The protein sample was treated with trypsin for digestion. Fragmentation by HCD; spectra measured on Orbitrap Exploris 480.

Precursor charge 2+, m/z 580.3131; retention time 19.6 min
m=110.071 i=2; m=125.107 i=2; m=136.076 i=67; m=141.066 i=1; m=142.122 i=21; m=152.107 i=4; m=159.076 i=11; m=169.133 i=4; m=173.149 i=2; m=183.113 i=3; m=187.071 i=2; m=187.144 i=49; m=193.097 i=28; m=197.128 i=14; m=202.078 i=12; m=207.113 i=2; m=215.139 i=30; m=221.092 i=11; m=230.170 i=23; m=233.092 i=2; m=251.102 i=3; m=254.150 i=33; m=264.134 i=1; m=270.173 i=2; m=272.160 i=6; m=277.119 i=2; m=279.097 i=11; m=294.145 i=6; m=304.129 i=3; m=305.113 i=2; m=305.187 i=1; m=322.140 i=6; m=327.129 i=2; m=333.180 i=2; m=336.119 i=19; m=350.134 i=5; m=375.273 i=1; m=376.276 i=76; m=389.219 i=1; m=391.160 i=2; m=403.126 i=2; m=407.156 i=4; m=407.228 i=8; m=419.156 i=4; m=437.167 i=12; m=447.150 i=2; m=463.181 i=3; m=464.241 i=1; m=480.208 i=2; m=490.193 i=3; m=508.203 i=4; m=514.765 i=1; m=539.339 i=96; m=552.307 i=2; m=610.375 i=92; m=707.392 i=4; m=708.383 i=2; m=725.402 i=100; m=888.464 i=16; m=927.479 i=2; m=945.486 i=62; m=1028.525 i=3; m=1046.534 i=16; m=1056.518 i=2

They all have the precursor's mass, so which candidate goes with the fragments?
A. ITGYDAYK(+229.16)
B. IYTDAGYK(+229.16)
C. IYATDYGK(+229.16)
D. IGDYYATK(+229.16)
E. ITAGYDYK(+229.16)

Answer: A, ITGYDAYK(+229.16).

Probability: 99%
Fragment assignments: y4 = 725.402, y2 = 539.339, y3 = 610.375, y1 = 376.276, immonium Y = 136.076, y6 = 945.486, a2 = 187.144, b3-H2O = 254.150, b2 = 215.139, internal-GY-CO = 193.097, tag ion = 230.170, internal-GYD = 336.119, y7 = 1046.534, y5 = 888.464, b2-H2O = 197.128, internal-TGYD = 437.167, internal-YD = 279.097, internal-TG = 159.076, internal-GY = 221.092, internal-TGY = 322.140, b3 = 272.160, internal-YDA = 350.134, y4-H2O = 707.392, internal-GYDA = 407.156, internal-TGY-H2O = 304.129, y7-H2O = 1028.525, internal-YD-CO = 251.102, internal-DA = 187.071, y6-H2O = 927.479, internal-TG-H2O = 141.066, y7-H2O 2+ = 514.765, y6-H2O 2+ = 464.241